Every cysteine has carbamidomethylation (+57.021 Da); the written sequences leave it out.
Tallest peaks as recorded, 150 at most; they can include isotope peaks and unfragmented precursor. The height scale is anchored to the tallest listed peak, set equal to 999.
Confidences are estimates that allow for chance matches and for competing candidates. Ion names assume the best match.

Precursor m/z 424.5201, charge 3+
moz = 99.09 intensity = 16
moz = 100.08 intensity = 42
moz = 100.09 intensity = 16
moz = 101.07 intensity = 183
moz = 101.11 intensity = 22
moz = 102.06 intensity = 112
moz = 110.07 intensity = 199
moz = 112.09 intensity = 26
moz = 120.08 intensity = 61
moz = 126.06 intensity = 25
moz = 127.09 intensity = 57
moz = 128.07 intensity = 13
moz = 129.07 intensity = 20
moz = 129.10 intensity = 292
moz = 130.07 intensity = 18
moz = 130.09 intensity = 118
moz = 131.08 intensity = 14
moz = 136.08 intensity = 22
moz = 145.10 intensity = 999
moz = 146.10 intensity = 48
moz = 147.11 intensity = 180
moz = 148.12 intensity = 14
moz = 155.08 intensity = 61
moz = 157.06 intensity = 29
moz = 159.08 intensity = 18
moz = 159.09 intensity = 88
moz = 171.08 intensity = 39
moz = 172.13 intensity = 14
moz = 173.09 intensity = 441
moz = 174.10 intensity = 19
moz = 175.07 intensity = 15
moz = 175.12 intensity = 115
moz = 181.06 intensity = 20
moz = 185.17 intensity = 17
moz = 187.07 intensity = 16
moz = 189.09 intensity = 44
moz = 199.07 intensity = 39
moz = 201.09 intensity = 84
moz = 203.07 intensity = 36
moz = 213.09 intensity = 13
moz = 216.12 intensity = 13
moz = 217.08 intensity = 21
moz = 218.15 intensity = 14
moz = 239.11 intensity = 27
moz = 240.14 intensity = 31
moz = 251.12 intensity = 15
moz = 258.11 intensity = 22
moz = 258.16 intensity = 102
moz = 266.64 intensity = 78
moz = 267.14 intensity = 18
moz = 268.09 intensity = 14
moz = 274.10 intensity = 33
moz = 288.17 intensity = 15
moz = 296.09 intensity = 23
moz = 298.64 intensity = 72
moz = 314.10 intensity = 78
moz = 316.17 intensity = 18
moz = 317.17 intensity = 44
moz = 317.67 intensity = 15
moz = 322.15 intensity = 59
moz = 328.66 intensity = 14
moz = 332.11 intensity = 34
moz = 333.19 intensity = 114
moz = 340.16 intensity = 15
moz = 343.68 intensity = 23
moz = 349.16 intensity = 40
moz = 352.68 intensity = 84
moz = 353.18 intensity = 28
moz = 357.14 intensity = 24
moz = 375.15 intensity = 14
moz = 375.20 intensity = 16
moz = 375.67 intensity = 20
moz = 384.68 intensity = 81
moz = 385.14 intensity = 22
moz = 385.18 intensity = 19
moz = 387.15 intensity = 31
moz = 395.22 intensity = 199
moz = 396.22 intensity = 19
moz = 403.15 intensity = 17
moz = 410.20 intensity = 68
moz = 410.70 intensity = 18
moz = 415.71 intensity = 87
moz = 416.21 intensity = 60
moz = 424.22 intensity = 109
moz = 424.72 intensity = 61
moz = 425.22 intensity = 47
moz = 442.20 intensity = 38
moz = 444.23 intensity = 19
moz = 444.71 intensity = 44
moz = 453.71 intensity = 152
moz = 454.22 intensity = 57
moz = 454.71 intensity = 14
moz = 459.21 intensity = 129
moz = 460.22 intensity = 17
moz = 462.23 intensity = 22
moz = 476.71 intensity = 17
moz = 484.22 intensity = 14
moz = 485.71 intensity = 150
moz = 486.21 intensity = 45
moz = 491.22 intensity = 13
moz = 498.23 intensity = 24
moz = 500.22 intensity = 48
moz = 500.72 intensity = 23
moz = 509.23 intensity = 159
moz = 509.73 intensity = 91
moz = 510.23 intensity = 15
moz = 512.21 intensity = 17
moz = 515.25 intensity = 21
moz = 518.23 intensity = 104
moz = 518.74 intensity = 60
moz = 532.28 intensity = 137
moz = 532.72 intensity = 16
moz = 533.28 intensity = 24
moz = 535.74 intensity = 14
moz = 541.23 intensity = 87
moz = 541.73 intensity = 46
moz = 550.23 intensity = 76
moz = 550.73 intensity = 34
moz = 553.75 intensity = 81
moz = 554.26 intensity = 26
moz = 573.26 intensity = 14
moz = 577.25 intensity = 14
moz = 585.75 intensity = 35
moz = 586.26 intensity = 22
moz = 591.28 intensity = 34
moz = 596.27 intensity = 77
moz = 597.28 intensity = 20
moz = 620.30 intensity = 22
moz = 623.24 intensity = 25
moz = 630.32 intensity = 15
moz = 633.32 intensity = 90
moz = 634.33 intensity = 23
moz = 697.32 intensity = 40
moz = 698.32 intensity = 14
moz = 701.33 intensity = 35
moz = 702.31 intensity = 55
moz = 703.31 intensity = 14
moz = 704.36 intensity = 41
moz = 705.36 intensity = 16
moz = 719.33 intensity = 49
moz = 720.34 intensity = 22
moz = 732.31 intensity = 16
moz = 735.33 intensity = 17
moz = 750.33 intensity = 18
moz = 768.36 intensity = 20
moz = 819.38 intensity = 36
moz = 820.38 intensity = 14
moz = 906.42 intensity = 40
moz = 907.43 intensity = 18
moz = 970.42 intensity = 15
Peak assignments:
  175.12 y1 +R
  322.15 y2 +M[+15.9949]
  459.21 y3 +H
  596.27 y4 +H
  298.64 y4++
  697.32 y5 +T
  349.16 y5++
  768.36 y6 +A
  384.68 y6++
  442.20 y7++ +D
  970.42 y8 +S
  485.71 y8++
  550.23 y9++ +E
  585.75 y10++ +A
  173.09 b2 +TA
  258.16 y2-CH4SO
  395.22 y3-CH4SO
  532.28 y4-CH4SO
  266.64 y4-CH4SO++
  633.32 y5-CH4SO
  317.17 y5-CH4SO++
  340.16 y5-H2O++
  704.36 y6-CH4SO
  352.68 y6-CH4SO++
  375.67 y6-H2O++
  410.20 y7-CH4SO++
  906.42 y8-CH4SO
  453.71 y8-CH4SO++
  476.71 y8-H2O++
  518.23 y9-CH4SO++
  541.23 y9-H2O++
  553.75 y10-CH4SO++
  155.08 b2-H2O
  145.10 a2
  274.10 internal-SDA
  314.10 internal-ESD-H2O
  332.11 internal-ESD
  375.15 internal-SDAT
  403.15 internal-AESD
  102.06 Imm-E
  110.07 Imm-H
  112.09 Imm-R-NH3
  146.10 a2 isotope
  174.10 b2 isotope
  267.14 y4-CH4SO++ isotope
  317.67 y5-CH4SO++ isotope
  353.18 y6-CH4SO++ isotope
  385.18 y6++ isotope
  396.22 y3-CH4SO isotope
  410.70 y7-CH4SO++ isotope
  454.22 y8-CH4SO++ isotope
  454.71 y8-CH4SO++ 2nd isotope
  460.22 y3 isotope
  486.21 y8++ isotope
  518.74 y9-CH4SO++ isotope
  533.28 y4-CH4SO isotope
  541.73 y9-H2O++ isotope
  550.73 y9++ isotope
  554.26 y10-CH4SO++ isotope
  586.26 y10++ isotope
  597.28 y4 isotope
  634.33 y5-CH4SO isotope
  698.32 y5 isotope
  705.36 y6-CH4SO isotope
  907.43 y8-CH4SO isotope
Proposed sequence: TAESDATHHM[+15.9949]R
Posterior probability: 99%
Lower-ranked matches: none
Formula: C49H78N18O20S | Mass error: +1.9 ppm | Protein: Endoplasmic reticulum transmembrane protein (4D656, G5EBI0) | Residues: 83-93 | Species: Caenorhabditis elegans | Order taken from the database: none

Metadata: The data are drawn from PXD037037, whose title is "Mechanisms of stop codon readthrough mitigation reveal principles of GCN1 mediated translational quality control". Organisms in this study: Caenorhabditis elegans and Homo sapiens. The protein sample was treated with trypsin for digestion. Spectra were acquired by HCD fragmentation; the instrument was Q Exactive HF.